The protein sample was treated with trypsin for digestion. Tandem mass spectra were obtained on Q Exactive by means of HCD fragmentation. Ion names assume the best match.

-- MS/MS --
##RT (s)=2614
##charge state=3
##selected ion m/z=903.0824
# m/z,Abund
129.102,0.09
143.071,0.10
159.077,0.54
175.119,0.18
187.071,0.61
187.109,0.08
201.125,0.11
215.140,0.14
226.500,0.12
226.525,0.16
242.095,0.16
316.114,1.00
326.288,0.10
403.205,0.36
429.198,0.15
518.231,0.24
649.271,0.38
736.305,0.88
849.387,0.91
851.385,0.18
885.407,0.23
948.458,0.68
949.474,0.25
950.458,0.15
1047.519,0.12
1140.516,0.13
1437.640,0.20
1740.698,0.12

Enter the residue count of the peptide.
Its length is 24 residues.

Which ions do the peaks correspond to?
175.119 is y1, 403.205 is y3, 518.231 is y4, 649.271 is y5, 736.305 is y6, 849.387 is y7, 948.458 is y8, 1047.519 is y9, 187.071 is b2, 316.114 is b3, 429.198 is b4, 159.077 is a2, 187.109 is internal SV, 201.125 is internal LS

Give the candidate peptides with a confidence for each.
DAELSQM[Oxidation]QTHISDTSVVLSMDNNR, confident

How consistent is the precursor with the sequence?
Using the theoretical m/z of 903.0814, one obtains an error of +1.1 ppm.

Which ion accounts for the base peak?
m/z 316.114 is labelled b3, which refers to the first 3 residues (DAE), charge 1+.

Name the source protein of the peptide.
Keratin, type II cytoskeletal 6A (KRT6A, P02538), residues 303 to 326 (shared; other genes: 2).